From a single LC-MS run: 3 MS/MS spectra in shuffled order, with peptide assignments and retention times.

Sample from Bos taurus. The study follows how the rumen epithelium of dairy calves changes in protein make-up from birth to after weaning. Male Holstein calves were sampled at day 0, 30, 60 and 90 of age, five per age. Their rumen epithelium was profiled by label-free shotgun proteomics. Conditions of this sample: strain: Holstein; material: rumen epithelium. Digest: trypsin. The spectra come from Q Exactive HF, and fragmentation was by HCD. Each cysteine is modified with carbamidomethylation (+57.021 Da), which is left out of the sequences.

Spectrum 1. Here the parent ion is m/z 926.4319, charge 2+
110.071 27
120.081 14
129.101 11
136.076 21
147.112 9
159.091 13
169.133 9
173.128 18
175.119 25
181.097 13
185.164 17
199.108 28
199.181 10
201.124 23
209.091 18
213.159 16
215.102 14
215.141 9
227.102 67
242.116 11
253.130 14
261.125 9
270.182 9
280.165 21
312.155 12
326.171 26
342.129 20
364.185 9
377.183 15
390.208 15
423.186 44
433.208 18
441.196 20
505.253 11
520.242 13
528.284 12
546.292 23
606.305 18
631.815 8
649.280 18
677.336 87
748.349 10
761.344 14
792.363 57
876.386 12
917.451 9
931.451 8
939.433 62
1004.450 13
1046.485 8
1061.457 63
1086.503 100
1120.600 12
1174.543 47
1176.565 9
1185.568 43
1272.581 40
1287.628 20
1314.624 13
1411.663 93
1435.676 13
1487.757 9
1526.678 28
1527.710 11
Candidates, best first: {"EPVDPEVFFN(+0.98)ATGCLR": "99%"}
What each peak is:
120.08,imm F
175.12,y1+
199.11,a2+
209.09,b2-H2O+
215.10,VD internal
227.10,b2+
312.16,PVD internal
326.17,b3+
342.13,DPE internal
423.19,b4-H2O+
441.20,b4+
505.25,y4+
520.24,b5-H2O+
606.31,y5+
649.28,b6-H2O+
677.34,y6+
748.35,b7-H2O+
792.36,y7+
939.43,y8+
1086.50,y9+
1185.57,y10+
1314.62,y11+
1411.66,y12+
1526.68,y13+
Retention time: 52.6 min

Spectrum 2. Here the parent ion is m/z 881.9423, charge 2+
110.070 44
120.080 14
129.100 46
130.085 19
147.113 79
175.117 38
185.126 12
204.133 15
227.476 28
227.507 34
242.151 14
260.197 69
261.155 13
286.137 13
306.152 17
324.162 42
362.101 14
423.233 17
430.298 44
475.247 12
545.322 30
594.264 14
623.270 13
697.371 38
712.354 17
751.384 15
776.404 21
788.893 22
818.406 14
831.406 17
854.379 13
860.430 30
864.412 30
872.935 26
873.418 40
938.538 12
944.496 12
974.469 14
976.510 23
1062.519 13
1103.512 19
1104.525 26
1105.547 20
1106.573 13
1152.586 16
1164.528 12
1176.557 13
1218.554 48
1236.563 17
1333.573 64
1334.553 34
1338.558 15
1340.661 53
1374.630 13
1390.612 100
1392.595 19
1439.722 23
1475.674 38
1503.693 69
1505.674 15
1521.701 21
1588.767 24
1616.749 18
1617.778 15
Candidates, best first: {"RGPCIIYNEDN(+0.98)GIIK": "99%"}
What each peak is:
129.10,y1-H2O+
130.09,y1-NH3+
147.11,y1+
260.20,y2+
286.14,N(+0.98)GI internal
430.30,y4+
545.32,y5+
697.37,b6+
860.43,b7+
872.94,parent-H2O++
873.42,parent-NH3++
974.47,b8+
1103.51,b9+
1218.55,b10+
1333.57,b11+
1390.61,b12+
1475.67,a13+
1503.69,b13+
1588.77,y14-H2O+
1616.75,b14+
Retention time: 33.2 min

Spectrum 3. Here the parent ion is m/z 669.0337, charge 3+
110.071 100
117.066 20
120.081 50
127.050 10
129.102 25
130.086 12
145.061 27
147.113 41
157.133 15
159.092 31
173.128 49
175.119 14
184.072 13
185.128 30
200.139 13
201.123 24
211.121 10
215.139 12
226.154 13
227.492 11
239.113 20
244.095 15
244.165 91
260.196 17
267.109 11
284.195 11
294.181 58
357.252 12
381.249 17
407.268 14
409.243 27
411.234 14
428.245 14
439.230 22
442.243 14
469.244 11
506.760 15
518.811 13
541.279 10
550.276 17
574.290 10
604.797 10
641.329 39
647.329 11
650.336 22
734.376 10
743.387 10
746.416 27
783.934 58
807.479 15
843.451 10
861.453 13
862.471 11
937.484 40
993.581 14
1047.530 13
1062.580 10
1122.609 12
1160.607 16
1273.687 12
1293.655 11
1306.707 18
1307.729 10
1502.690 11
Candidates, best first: {"SLTHPPLHESVTWIIFK": "99%"}
What each peak is:
110.07,imm H
120.08,imm F
129.10,y1-H2O+
130.09,y1-NH3+
147.11,y1+
159.09,imm W
173.13,a2+
201.12,b2+
211.12,TH-CO internal
215.14,LT internal
239.11,TH internal
267.11,HE internal
294.18,y2+
407.27,y3+
411.23,a4+
439.23,b4+
442.24,b8++
506.76,b9++
541.28,b10-H2O++
550.28,b10++
641.33,b12-H2O++
650.34,b12++
734.38,b13-H2O++
743.39,b13++
746.42,b7+
783.93,y13++
807.48,y6+
843.45,y14-H2O++
993.58,y8+
1122.61,y9+
Retention time: 47.9 min